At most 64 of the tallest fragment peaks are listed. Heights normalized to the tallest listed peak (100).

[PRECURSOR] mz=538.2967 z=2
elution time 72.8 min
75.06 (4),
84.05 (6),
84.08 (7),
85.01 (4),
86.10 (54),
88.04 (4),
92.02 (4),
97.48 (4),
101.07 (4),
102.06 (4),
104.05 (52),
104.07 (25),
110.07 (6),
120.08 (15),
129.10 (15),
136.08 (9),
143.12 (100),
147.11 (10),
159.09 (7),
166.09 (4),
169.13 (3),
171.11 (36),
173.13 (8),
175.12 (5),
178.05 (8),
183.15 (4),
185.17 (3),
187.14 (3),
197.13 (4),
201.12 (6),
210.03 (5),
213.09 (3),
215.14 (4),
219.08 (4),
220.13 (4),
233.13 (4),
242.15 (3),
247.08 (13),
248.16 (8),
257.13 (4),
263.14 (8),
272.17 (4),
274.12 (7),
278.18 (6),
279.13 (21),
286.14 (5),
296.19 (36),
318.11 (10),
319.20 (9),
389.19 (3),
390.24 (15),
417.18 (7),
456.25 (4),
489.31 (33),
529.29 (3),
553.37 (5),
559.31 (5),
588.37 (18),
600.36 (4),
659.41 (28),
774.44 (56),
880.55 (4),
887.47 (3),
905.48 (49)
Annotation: 147.11 y1; 248.16 y2; 319.20 y3; 390.24 y4; 489.31 y5; 588.37 y6; 659.41 y7; 774.44 y8; 905.48 y9; 171.11 b2; 417.18 b4; 129.10 y1-H2O; 887.47 y9-H2O; 143.12 a2; 389.19 a4; 529.29 precursor-H2O++; 219.08 MD-CO internal; 242.15 VAA internal; 247.08 MD internal; 286.14 DAV internal; 318.11 MDA internal; 84.08 Imm-K-NH3; 86.10 Imm-L/I; 88.04 Imm-D; 104.05 Imm-M
Rank 1: GIMDAVVAATK
Chance of being right: 99%
Other candidates: nothing close
Modified residues: none
Formula: C46H82N12O15S
Mass error: +4.2 ppm
Bonds covered: 9 of 10
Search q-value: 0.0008
Order not fixed by the main ion series: G1-I2

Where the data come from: The proteins underwent trypsin digestion. Mass spectrometer Q Exactive, fragmentation HCD.